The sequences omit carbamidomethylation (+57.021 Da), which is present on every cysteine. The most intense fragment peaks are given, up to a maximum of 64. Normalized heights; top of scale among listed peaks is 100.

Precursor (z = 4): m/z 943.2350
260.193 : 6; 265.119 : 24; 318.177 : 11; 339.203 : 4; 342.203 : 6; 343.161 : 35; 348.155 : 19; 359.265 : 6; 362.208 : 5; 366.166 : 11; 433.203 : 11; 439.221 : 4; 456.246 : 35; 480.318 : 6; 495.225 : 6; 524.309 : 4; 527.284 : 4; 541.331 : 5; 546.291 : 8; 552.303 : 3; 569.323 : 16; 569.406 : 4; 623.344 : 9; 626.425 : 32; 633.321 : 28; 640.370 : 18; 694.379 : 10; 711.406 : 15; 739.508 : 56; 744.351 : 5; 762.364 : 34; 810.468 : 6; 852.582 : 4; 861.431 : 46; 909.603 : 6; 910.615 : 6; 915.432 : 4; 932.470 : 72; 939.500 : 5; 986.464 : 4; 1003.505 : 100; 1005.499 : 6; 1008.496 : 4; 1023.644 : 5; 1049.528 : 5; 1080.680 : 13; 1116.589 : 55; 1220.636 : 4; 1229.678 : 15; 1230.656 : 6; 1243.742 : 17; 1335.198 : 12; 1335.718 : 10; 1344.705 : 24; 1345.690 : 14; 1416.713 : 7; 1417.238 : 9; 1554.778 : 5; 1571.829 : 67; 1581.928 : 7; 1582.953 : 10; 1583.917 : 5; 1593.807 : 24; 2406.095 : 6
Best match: TYTFLANQYGTAWYHSHFPLQYGNGILGPIVIK - 0.90
Monoisotopic mass: 3768.9093 Da
Error: +0.4 ppm
Bond coverage: 13 of 32
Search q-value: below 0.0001
Observed mass: 3768.911 Da
Stretches of unproven order: T1-Y2, F4-F18, P19-Q21, P29-I30, I32-K33
Assigned peaks: y2 = 260.19; b2 = 265.12; internal PLQ = 339.20; b3-H2O = 348.16; y3 = 359.27; internal TFL = 362.21; b3 = 366.17; b4-H2O = 495.23; y5 = 569.41; y6 = 626.43; y7 = 739.51; y8 = 852.58; y9 = 909.60; y10 = 1023.64; y11 = 1080.68; y12 = 1243.74; y15 = 1581.93

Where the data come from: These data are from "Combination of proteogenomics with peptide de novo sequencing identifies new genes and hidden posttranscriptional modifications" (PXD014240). The sample comes from Sordaria macrospora. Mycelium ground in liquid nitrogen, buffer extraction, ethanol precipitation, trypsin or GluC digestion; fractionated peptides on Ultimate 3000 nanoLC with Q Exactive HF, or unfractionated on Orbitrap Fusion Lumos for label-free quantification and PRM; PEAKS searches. The sample: strain: R19027 (wild type); genotype: wild type; genome: PRJNA391581; material: mycelium; time: 7 days; medium: BMM liquid medium; method: trypsin digestion, pH 8. Cleaved with trypsin.